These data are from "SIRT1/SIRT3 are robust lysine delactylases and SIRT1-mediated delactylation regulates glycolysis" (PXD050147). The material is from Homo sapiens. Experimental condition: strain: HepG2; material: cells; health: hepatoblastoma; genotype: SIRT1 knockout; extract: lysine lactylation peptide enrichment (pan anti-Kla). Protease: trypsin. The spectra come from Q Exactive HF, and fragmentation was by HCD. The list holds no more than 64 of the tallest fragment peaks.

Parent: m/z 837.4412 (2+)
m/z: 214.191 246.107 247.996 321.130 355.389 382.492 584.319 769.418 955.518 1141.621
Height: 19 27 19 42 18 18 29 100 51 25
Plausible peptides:
1) TGSISSSVSVPAK[+72.0211]PER, very low
Measured neutral mass: 1672.868 Da
Peak identities:
* 769.418 = y(6)
* 955.518 = y(8)
* 246.107 = b(3)
* 1141.621 = y(10)